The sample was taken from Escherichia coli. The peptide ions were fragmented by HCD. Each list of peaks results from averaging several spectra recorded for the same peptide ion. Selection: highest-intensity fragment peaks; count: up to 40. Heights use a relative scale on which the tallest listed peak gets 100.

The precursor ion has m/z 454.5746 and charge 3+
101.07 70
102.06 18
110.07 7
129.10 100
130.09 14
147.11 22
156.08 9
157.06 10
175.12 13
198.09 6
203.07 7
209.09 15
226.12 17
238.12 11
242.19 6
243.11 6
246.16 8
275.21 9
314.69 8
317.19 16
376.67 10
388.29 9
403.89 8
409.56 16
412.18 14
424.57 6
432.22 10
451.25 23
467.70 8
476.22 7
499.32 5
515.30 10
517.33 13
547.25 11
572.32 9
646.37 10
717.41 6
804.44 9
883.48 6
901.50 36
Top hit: M[+15.9949]ANKPSAEELKK
Estimated confidence: very strong, 99%
Could also be: none close
Formula: C57H100N16O20S | Intensity explained: 51% | Protein match: Peptide methionine sulfoxide reductase MsrB (msrB, P0A746) | Protein's organism: Escherichia coli
Interpreted peaks: 147.11 (y1), 275.21 (y2), 388.29 (y3), 517.33 (y4), 646.37 (y5), 717.41 (y6), 804.44 (y7), 901.50 (y8), 451.25 (y8++), 515.30 (y9++), 572.32 (y10++), 129.10 (y1-H2O), 130.09 (y1-NH3), 499.32 (y4-H2O), 314.69 (y5-H2O++), 883.48 (y8-H2O), 102.06 (Imm-E)